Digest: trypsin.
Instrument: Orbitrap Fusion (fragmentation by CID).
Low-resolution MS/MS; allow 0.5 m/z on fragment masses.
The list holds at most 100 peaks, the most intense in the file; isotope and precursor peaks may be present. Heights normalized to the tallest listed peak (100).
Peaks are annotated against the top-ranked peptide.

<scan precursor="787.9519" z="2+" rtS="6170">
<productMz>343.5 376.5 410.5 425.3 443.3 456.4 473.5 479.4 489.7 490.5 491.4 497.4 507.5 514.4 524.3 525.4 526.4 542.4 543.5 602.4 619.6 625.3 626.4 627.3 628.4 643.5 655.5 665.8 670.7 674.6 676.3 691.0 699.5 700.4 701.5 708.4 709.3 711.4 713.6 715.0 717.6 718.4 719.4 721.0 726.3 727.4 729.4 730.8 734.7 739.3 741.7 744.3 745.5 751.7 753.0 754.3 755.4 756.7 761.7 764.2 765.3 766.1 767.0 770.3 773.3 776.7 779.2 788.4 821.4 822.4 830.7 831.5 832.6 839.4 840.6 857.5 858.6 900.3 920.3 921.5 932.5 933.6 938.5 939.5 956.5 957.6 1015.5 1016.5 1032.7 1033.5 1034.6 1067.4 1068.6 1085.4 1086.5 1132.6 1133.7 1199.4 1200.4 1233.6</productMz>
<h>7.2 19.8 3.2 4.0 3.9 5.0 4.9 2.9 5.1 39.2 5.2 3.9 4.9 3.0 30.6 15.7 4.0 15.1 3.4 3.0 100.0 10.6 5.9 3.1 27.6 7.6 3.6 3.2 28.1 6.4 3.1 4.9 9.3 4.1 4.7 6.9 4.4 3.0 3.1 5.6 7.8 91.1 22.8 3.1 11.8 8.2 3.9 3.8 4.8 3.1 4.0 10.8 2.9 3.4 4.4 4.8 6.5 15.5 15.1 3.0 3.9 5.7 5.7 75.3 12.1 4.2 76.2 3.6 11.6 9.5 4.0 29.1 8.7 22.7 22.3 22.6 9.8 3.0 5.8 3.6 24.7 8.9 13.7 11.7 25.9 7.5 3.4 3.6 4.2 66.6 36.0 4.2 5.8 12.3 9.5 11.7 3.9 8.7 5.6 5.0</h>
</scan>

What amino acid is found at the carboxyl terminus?
The residue is lysine (K).

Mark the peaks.
376.5 → y1 +K[TMT6plex]
490.5 → y2 +N
619.6 → y3 +E
718.4 → y4 +V
831.5 → y5 +L
932.5 → y6 +T
1033.5 → y7 +T
1132.6 → y8 +V
443.3 → b5
542.4 → b6 +V
744.3 → b8 +TT
857.5 → b9 +L
956.5 → b10 +V
602.4 → y3-NH3
701.5 → y4-NH3
1015.5 → y7-H2O
425.3 → b5-H2O
524.3 → b6-H2O
625.3 → b7-H2O
726.3 → b8-H2O
839.4 → b9-H2O
938.5 → b10-H2O
1068.6 → b11-NH3
779.2 → precursor-H2O++
491.4 → y2 13C
543.5 → b6 13C
719.4 → y4 13C
832.6 → y5 13C
858.6 → b9 13C
933.6 → y6 13C
957.6 → b10 13C
1034.6 → y7 13C
1133.7 → y8 13C

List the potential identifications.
{"AGVNTVTTLVENK[TMT6plex]": "99%"}

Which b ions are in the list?
b5, b6, b8, b9 and b10.